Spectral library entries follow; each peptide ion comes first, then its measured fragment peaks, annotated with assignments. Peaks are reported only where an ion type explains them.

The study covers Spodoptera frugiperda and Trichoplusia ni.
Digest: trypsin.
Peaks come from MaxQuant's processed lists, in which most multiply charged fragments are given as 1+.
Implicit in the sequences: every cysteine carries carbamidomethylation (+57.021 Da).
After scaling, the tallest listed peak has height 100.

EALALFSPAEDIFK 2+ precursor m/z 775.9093
120.08	11	immonium F
147.11	11	y1
173.09	18	a2
185.13	9	int AL
201.09	64	b2
294.19	11	y2
296.16	19	b3-H2O
314.17	56	b3
367.20	17	b4-H2O
385.21	23	b4
413.17	45	int PAED
526.25	11	int PAEDI
819.43	100	y7
906.46	60	y8
1053.52	56	y9
1166.62	41	y10
1237.63	21	y11
Confidence in the match: 0.99

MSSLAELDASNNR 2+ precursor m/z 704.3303
173.13	7	int SL-CO
175.12	6	y1
191.08	8	a2
201.07	5	b2-H2O
201.09	3	int AE
201.12	6	int SL
219.08	10	b2
270.14	4	int SSL-H2O
272.16	2	int SLA
288.10	25	b3-H2O
288.16	6	int SSL
306.11	10	b3
359.19	7	int SSLA
401.19	6	b4-H2O
403.21	2	y3
490.24	14	b5
561.27	42	y5
676.30	62	y6
789.39	56	y7
900.42	8	b9-H2O
918.43	78	b9
972.45	2	y9-NH3
989.47	100	y9
1005.46	5	b10
1102.55	20	y10
1189.58	25	y11
1276.62	7	y12
Confidence in the match: 0.99

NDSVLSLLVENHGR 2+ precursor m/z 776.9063
230.08	18	b2
299.10	49	b3-H2O
398.17	17	b4-H2O
612.28	20	y5
711.36	20	y6
824.44	45	y7
937.53	19	y8
1024.56	87	y9
1137.64	100	y10
Confidence in the match: 0.99

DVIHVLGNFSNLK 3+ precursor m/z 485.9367
120.08	32	immonium F
129.10	5	y1-H2O
147.11	12	y1
187.11	100	a2
202.08	5	int SN
209.14	11	int HV-CO
215.10	11	b2
223.16	5	int IH-CO
237.13	10	int HV
251.15	43	int IH
260.20	12	y2
350.22	37	int VIH
374.24	13	y3
437.25	4	a4
461.27	52	y4
465.25	50	b4
608.34	25	y5
649.41	7	a6
677.40	5	b6
722.39	4	y6
734.43	4	b7
762.38	32	y7-NH3
779.40	26	y7
848.46	5	b8
875.47	12	y8-NH3
892.49	28	y8
974.53	27	y9-NH3
991.56	27	y9
Confidence in the match: 0.99